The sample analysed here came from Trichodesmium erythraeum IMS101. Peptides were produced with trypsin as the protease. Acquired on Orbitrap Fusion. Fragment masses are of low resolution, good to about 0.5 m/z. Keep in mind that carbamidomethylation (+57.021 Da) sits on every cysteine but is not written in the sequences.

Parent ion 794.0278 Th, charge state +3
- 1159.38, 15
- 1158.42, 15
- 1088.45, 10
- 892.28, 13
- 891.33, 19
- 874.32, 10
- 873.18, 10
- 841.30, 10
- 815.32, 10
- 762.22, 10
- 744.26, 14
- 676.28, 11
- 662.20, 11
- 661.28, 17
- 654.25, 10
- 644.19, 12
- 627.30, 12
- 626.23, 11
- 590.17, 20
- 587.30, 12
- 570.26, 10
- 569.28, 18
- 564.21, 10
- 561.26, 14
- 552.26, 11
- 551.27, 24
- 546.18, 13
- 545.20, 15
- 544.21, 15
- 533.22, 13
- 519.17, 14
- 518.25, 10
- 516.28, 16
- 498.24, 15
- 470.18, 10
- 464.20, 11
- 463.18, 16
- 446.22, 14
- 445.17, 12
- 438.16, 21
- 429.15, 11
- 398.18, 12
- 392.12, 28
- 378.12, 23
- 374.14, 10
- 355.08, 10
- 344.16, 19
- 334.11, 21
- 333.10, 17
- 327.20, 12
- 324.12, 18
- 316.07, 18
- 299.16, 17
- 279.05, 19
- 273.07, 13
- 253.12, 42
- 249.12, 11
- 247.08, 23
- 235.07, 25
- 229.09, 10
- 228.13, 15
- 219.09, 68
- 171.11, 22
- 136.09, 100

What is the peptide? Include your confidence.
* DMSGQAATELTAYLDYVINAM[+15.9949]S [near certain, 99%]

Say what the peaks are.
136.09 → Imm-Y
219.09 → a2
235.07 → y2-H2O
247.08 → b2
253.12 → y2
316.07 → b3-H2O
324.12 → y3
334.11 → b3
438.16 → y4
519.17 → b5
533.22 → y5-H2O
544.21 → b11-H2O 2+
551.27 → y5
552.26 → y5 13C
590.17 → b6
661.28 → b7
744.26 → b8-H2O
762.22 → b8
891.33 → b9
892.28 → b9 13C

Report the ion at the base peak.
Ion: Imm-Y. m/z: 136.09. Corresponds to the immonium ion of tyrosine.

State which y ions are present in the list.
y2, y3, y4 and y5.

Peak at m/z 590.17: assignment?
Ion: b6. m/z: 590.17. Corresponds to the first 6 residues (DMSGQA), charge 1+.